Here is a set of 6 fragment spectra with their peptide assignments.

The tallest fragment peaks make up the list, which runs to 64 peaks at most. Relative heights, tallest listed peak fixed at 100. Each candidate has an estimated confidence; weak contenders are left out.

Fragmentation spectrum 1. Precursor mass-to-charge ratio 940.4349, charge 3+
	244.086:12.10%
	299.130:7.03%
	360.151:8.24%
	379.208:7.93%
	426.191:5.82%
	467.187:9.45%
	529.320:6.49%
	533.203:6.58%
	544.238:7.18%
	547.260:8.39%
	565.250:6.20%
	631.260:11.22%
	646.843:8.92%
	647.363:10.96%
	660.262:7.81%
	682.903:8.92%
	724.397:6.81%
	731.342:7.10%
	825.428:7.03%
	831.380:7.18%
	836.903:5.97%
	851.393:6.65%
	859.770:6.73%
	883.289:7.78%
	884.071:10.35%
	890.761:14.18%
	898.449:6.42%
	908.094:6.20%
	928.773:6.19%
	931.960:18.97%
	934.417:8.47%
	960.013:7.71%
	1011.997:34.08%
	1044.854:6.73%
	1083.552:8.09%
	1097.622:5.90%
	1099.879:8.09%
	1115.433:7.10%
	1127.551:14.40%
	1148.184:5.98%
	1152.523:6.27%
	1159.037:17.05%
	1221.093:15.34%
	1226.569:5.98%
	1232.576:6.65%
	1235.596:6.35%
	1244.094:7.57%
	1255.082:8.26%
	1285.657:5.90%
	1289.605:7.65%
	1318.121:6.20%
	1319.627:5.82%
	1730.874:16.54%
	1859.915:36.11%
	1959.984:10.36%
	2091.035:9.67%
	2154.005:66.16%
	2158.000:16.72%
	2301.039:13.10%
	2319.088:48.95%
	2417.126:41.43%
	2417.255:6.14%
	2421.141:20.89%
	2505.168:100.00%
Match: DAGASTYMYEFEYRPSFVSAM(ox)RPK
P(correct): 0.90
Next best: -
Mods: oxidation on M21
Elemental formula: C126H183N31O39S2
Calculated monoisotopic mass: 2818.2731 Da
Species: Mus musculus
Observed mass: 2818.283 Da
Fragment matches:
	244.086:12.10% ?
	299.130:7.03% ?
	360.151:8.24% ?
	379.208:7.93% ?
	426.191:5.82% ?
	467.187:9.45% ?
	529.320:6.49% ?
	533.203:6.58% ?
	544.238:7.18% ?
	547.260:8.39% ?
	565.250:6.20% ?
	631.260:11.22% ?
	646.843:8.92% ?
	647.363:10.96% ?
	660.262:7.81% ?
	682.903:8.92% ?
	724.397:6.81% ?
	731.342:7.10% ?
	825.428:7.03% ?
	831.380:7.18% ?
	836.903:5.97% ?
	851.393:6.65% ?
	859.770:6.73% ?
	883.289:7.78% ?
	884.071:10.35% ?
	890.761:14.18% ?
	898.449:6.42% ?
	908.094:6.20% ?
	928.773:6.19% ?
	931.960:18.97% ?
	934.417:8.47% prec-H2O 3+
	960.013:7.71% ?
	1011.997:34.08% y16 2+
	1044.854:6.73% ?
	1083.552:8.09% ?
	1097.622:5.90% ?
	1099.879:8.09% ?
	1115.433:7.10% ?
	1127.551:14.40% ?
	1148.184:5.98% ?
	1152.523:6.27% ?
	1159.037:17.05% y18 2+
	1221.093:15.34% ?
	1226.569:5.98% ?
	1232.576:6.65% ?
	1235.596:6.35% ?
	1244.094:7.57% y20-H2O 2+
	1255.082:8.26% ?
	1285.657:5.90% ?
	1289.605:7.65% ?
	1318.121:6.20% ?
	1319.627:5.82% ?
	1730.874:16.54% y14
	1859.915:36.11% y15
	1959.984:10.36% ?
	2091.035:9.67% ?
	2154.005:66.16% y17
	2158.000:16.72% ?
	2301.039:13.10% ?
	2319.088:48.95% ?
	2417.126:41.43% ?
	2417.255:6.14% ?
	2421.141:20.89% ?
	2505.168:100.00% y20

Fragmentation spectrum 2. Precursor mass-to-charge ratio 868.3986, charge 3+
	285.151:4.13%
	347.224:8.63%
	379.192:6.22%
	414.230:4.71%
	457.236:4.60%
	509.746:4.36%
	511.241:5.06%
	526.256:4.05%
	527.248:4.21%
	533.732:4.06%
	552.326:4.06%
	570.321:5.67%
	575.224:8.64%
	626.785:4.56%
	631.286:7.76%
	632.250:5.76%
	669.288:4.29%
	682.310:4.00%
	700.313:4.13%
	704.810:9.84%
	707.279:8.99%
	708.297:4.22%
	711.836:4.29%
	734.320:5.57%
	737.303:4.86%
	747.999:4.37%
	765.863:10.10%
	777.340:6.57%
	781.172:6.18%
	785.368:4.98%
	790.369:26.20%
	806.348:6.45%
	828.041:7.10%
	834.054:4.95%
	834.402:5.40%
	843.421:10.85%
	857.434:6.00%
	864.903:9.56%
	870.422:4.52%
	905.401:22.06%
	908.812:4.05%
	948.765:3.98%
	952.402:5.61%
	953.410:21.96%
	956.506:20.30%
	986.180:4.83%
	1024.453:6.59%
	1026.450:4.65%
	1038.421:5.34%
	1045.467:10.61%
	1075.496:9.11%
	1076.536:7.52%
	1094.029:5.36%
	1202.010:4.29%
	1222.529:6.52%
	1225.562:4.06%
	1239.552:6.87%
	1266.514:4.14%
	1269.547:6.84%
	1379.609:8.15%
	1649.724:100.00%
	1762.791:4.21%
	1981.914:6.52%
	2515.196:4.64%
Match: EAQVNIHC(cam)PC(cam)GLVTAFVEC(cam)EGGR
P(correct): 0.90
Next best: -
Mods: carbamidomethylation on C8, carbamidomethylation on C10 and carbamidomethylation on C19
Elemental formula: C108H171N33O36S3
Calculated monoisotopic mass: 2602.1727 Da
Species: Mus musculus
Observed mass: 2602.174 Da
Fragment matches:
	285.151:4.13% ?
	347.224:8.63% ?
	379.192:6.22% ?
	414.230:4.71% ?
	457.236:4.60% ?
	509.746:4.36% ?
	511.241:5.06% ?
	526.256:4.05% ?
	527.248:4.21% ?
	533.732:4.06% ?
	552.326:4.06% ?
	570.321:5.67% ?
	575.224:8.64% ?
	626.785:4.56% ?
	631.286:7.76% ?
	632.250:5.76% ?
	669.288:4.29% ?
	682.310:4.00% ?
	700.313:4.13% ?
	704.810:9.84% ?
	707.279:8.99% y6
	708.297:4.22% ?
	711.836:4.29% ?
	734.320:5.57% ?
	737.303:4.86% ?
	747.999:4.37% ?
	765.863:10.10% ?
	777.340:6.57% ?
	781.172:6.18% ?
	785.368:4.98% ?
	790.369:26.20% b14 2+
	806.348:6.45% y7
	828.041:7.10% ?
	834.054:4.95% ?
	834.402:5.40% ?
	843.421:10.85% ?
	857.434:6.00% ?
	864.903:9.56% ?
	870.422:4.52% ?
	905.401:22.06% ?
	908.812:4.05% ?
	948.765:3.98% ?
	952.402:5.61% ?
	953.410:21.96% y8
	956.506:20.30% ?
	986.180:4.83% ?
	1024.453:6.59% y9
	1026.450:4.65% ?
	1038.421:5.34% ?
	1045.467:10.61% ?
	1075.496:9.11% ?
	1076.536:7.52% ?
	1094.029:5.36% ?
	1202.010:4.29% ?
	1222.529:6.52% ?
	1225.562:4.06% ?
	1239.552:6.87% ?
	1266.514:4.14% b11
	1269.547:6.84% ?
	1379.609:8.15% b12
	1649.724:100.00% ?
	1762.791:4.21% ?
	1981.914:6.52% ?
	2515.196:4.64% ?

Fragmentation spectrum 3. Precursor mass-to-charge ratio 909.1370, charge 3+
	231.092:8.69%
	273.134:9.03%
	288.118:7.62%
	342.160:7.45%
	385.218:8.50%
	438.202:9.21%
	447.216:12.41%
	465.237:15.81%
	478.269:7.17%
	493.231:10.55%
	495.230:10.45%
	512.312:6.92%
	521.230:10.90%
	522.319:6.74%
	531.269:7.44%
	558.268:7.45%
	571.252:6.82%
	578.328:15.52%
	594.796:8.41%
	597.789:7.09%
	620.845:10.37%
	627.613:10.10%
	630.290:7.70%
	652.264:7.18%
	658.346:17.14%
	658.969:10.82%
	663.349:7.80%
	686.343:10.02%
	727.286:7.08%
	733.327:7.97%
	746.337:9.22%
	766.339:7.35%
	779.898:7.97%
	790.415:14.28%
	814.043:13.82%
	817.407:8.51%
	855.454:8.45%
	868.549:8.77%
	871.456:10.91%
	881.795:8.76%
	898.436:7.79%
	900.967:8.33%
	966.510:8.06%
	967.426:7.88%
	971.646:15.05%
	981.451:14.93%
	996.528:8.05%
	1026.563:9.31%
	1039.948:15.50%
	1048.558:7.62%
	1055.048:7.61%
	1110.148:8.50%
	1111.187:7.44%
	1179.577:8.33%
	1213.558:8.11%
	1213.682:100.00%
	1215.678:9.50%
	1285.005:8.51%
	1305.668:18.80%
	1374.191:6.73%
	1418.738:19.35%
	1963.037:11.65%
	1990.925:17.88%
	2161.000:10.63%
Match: TEWVIAGHPSQVILTISQIMWC(cam)R
P(correct): 0.90
Next best: -
Mods: carbamidomethylation on C22
Elemental formula: C123H193N33O33S2
Calculated monoisotopic mass: 2724.3880 Da
Species: Mus musculus
Observed mass: 2724.389 Da
Fragment matches:
	231.092:8.69% ?
	273.134:9.03% ?
	288.118:7.62% ?
	342.160:7.45% ?
	385.218:8.50% ?
	438.202:9.21% ?
	447.216:12.41% y6 2+
	465.237:15.81% ?
	478.269:7.17% ?
	493.231:10.55% ?
	495.230:10.45% ?
	512.312:6.92% ?
	521.230:10.90% y3
	522.319:6.74% ?
	531.269:7.44% ?
	558.268:7.45% ?
	571.252:6.82% ?
	578.328:15.52% ?
	594.796:8.41% b11-H2O 2+
	597.789:7.09% y9 2+
	620.845:10.37% ?
	627.613:10.10% ?
	630.290:7.70% ?
	652.264:7.18% y4
	658.346:17.14% ?
	658.969:10.82% ?
	663.349:7.80% ?
	686.343:10.02% ?
	727.286:7.08% ?
	733.327:7.97% ?
	746.337:9.22% ?
	766.339:7.35% ?
	779.898:7.97% ?
	790.415:14.28% ?
	814.043:13.82% ?
	817.407:8.51% ?
	855.454:8.45% ?
	868.549:8.77% ?
	871.456:10.91% ?
	881.795:8.76% ?
	898.436:7.79% ?
	900.967:8.33% ?
	966.510:8.06% ?
	967.426:7.88% ?
	971.646:15.05% ?
	981.451:14.93% ?
	996.528:8.05% ?
	1026.563:9.31% ?
	1039.948:15.50% ?
	1048.558:7.62% ?
	1055.048:7.61% ?
	1110.148:8.50% ?
	1111.187:7.44% ?
	1179.577:8.33% ?
	1213.558:8.11% ?
	1213.682:100.00% ?
	1215.678:9.50% ?
	1285.005:8.51% ?
	1305.668:18.80% b12
	1374.191:6.73% ?
	1418.738:19.35% b13
	1963.037:11.65% ?
	1990.925:17.88% ?
	2161.000:10.63% ?

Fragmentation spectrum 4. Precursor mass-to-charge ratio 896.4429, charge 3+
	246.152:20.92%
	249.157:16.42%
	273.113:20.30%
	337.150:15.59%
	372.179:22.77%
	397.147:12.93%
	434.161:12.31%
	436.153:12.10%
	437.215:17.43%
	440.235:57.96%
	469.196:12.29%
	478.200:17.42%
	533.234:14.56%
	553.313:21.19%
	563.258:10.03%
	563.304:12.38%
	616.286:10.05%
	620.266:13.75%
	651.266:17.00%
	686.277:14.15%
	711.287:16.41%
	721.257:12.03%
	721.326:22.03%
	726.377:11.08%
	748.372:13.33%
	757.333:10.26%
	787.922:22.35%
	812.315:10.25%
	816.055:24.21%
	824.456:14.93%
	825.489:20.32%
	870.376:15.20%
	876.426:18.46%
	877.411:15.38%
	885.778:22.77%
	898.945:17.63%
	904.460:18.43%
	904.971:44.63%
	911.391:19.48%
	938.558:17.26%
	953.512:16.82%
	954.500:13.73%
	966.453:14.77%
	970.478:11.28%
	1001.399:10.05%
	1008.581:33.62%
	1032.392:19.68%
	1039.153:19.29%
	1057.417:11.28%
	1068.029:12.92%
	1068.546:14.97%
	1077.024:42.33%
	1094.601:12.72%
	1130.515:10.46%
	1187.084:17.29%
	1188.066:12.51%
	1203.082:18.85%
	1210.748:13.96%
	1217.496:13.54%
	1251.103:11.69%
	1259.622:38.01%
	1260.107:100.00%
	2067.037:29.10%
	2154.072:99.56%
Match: AVSGGYSC(cam)VTMGGDHSLAIGTIIGHAR
P(correct): 0.90
Next best: -
Mods: carbamidomethylation on C8
Elemental formula: C113H183N35O37S2
Calculated monoisotopic mass: 2686.2956 Da
Species: Mus musculus
Observed mass: 2686.307 Da
Fragment matches:
	246.152:20.92% y2
	249.157:16.42% ?
	273.113:20.30% ?
	337.150:15.59% ?
	372.179:22.77% b5
	397.147:12.93% ?
	434.161:12.31% ?
	436.153:12.10% ?
	437.215:17.43% ?
	440.235:57.96% y4
	469.196:12.29% ?
	478.200:17.42% ?
	533.234:14.56% ?
	553.313:21.19% y5
	563.258:10.03% ?
	563.304:12.38% ?
	616.286:10.05% ?
	620.266:13.75% ?
	651.266:17.00% ?
	686.277:14.15% ?
	711.287:16.41% ?
	721.257:12.03% ?
	721.326:22.03% ?
	726.377:11.08% ?
	748.372:13.33% ?
	757.333:10.26% ?
	787.922:22.35% y16 2+
	812.315:10.25% ?
	816.055:24.21% ?
	824.456:14.93% y8
	825.489:20.32% ?
	870.376:15.20% ?
	876.426:18.46% ?
	877.411:15.38% ?
	885.778:22.77% ?
	898.945:17.63% ?
	904.460:18.43% ?
	904.971:44.63% ?
	911.391:19.48% ?
	938.558:17.26% ?
	953.512:16.82% y19 2+
	954.500:13.73% ?
	966.453:14.77% ?
	970.478:11.28% ?
	1001.399:10.05% ?
	1008.581:33.62% y10
	1032.392:19.68% ?
	1039.153:19.29% ?
	1057.417:11.28% ?
	1068.029:12.92% y21-H2O 2+
	1068.546:14.97% ?
	1077.024:42.33% y21 2+
	1094.601:12.72% ?
	1130.515:10.46% ?
	1187.084:17.29% y23 2+
	1188.066:12.51% ?
	1203.082:18.85% ?
	1210.748:13.96% ?
	1217.496:13.54% ?
	1251.103:11.69% ?
	1259.622:38.01% ?
	1260.107:100.00% ?
	2067.037:29.10% ?
	2154.072:99.56% ?

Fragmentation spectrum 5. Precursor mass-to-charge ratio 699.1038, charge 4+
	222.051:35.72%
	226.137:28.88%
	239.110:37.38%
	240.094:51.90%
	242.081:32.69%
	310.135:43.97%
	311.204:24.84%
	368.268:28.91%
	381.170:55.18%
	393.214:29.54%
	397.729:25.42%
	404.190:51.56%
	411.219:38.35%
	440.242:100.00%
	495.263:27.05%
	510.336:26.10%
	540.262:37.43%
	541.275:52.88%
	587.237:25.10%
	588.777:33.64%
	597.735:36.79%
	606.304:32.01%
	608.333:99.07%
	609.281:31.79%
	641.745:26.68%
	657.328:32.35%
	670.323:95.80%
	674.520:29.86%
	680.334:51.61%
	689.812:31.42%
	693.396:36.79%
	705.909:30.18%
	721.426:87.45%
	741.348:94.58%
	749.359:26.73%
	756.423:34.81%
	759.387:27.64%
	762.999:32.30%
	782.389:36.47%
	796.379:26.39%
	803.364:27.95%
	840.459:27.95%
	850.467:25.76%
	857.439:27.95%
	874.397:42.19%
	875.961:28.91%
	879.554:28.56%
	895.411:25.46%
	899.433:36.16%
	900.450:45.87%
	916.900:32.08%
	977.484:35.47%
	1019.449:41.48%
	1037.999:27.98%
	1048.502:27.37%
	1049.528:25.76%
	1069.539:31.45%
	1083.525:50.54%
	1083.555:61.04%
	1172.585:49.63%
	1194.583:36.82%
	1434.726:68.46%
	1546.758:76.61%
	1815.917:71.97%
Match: KVPDPALEESFQQLQQTLAEEQHK
P(correct): 0.90
Next best: -
Mods: none
Elemental formula: C122H193N33O42
Calculated monoisotopic mass: 2792.3981 Da
Species: Mus musculus
Observed mass: 2792.386 Da
Fragment matches:
	222.051:35.72% ?
	226.137:28.88% ?
	239.110:37.38% ?
	240.094:51.90% ?
	242.081:32.69% ?
	310.135:43.97% ?
	311.204:24.84% ?
	368.268:28.91% ?
	381.170:55.18% ?
	393.214:29.54% ?
	397.729:25.42% ?
	404.190:51.56% FQQ internal
	411.219:38.35% ?
	440.242:100.00% b4
	495.263:27.05% ?
	510.336:26.10% ?
	540.262:37.43% ?
	541.275:52.88% y4
	587.237:25.10% ?
	588.777:33.64% ?
	597.735:36.79% ?
	606.304:32.01% y10 2+
	608.333:99.07% b6
	609.281:31.79% ?
	641.745:26.68% ?
	657.328:32.35% ?
	670.323:95.80% y5
	674.520:29.86% ?
	680.334:51.61% ?
	689.812:31.42% ?
	693.396:36.79% ?
	705.909:30.18% ?
	721.426:87.45% b7
	741.348:94.58% y6
	749.359:26.73% ?
	756.423:34.81% ?
	759.387:27.64% ?
	762.999:32.30% ?
	782.389:36.47% y13-NH3 2+
	796.379:26.39% ?
	803.364:27.95% ?
	840.459:27.95% ?
	850.467:25.76% b8
	857.439:27.95% ?
	874.397:42.19% ?
	875.961:28.91% ?
	879.554:28.56% ?
	895.411:25.46% ?
	899.433:36.16% y15-NH3 2+
	900.450:45.87% ?
	916.900:32.08% ?
	977.484:35.47% ?
	1019.449:41.48% ?
	1037.999:27.98% ?
	1048.502:27.37% ?
	1049.528:25.76% b10-NH3
	1069.539:31.45% ?
	1083.525:50.54% ?
	1083.555:61.04% y9
	1172.585:49.63% ?
	1194.583:36.82% y10-NH3
	1434.726:68.46% y12-H2O
	1546.758:76.61% ?
	1815.917:71.97% ?

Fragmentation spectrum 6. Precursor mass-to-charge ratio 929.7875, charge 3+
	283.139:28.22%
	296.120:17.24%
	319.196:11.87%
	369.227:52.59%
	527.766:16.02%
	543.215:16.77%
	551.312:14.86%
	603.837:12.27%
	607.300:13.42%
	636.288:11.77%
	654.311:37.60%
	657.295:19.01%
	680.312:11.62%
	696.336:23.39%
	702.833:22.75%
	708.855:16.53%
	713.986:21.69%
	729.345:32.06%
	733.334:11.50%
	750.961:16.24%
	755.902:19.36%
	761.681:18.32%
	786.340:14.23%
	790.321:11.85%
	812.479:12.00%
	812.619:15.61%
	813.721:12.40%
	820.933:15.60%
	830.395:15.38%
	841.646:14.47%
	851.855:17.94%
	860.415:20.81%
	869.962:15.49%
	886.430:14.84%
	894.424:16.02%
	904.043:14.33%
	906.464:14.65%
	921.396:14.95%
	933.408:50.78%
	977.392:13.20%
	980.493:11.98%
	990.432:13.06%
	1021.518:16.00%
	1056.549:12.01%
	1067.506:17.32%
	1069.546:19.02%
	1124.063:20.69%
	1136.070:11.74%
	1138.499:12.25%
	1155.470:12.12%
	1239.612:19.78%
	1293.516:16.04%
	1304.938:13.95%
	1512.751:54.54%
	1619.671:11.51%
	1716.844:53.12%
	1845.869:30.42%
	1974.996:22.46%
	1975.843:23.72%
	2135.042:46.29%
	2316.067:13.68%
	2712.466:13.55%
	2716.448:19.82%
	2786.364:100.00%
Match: FYTEIC(cam)YGLKPSGISQLTNMDPPR
P(correct): 0.90
Next best: -
Mods: carbamidomethylation on C6
Elemental formula: C124H191N31O38S2
Calculated monoisotopic mass: 2786.3408 Da
Species: Mus musculus
Observed mass: 2786.341 Da
Fragment matches:
	283.139:28.22% a2
	296.120:17.24% ?
	319.196:11.87% ?
	369.227:52.59% y3
	527.766:16.02% ?
	543.215:16.77% ?
	551.312:14.86% ?
	603.837:12.27% ?
	607.300:13.42% ?
	636.288:11.77% ?
	654.311:37.60% b5
	657.295:19.01% ?
	680.312:11.62% ?
	696.336:23.39% ?
	702.833:22.75% ?
	708.855:16.53% ?
	713.986:21.69% ?
	729.345:32.06% y6
	733.334:11.50% ?
	750.961:16.24% ?
	755.902:19.36% ?
	761.681:18.32% ?
	786.340:14.23% ?
	790.321:11.85% ?
	812.479:12.00% ?
	812.619:15.61% ?
	813.721:12.40% ?
	820.933:15.60% y15 2+
	830.395:15.38% y7
	841.646:14.47% ?
	851.855:17.94% ?
	860.415:20.81% ?
	869.962:15.49% ?
	886.430:14.84% ?
	894.424:16.02% ?
	904.043:14.33% ?
	906.464:14.65% ?
	921.396:14.95% ?
	933.408:50.78% ?
	977.392:13.20% b7
	980.493:11.98% ?
	990.432:13.06% ?
	1021.518:16.00% b18-NH3 2+
	1056.549:12.01% ?
	1067.506:17.32% y19 2+
	1069.546:19.02% ?
	1124.063:20.69% y20 2+
	1136.070:11.74% ?
	1138.499:12.25% ?
	1155.470:12.12% ?
	1239.612:19.78% ?
	1293.516:16.04% ?
	1304.938:13.95% ?
	1512.751:54.54% y14
	1619.671:11.51% ?
	1716.844:53.12% b15
	1845.869:30.42% ?
	1974.996:22.46% ?
	1975.843:23.72% ?
	2135.042:46.29% ?
	2316.067:13.68% ?
	2712.466:13.55% ?
	2716.448:19.82% ?
	2786.364:100.00% ?

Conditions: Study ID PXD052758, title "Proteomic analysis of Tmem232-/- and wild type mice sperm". Sample source (organism): Mus musculus. Proteolytic enzyme: trypsin. Instrument for these spectra: timsTOF Pro. These are deconvoluted peaks, so an ion of higher charge, the precursor included, can appear at its 1+ m/z.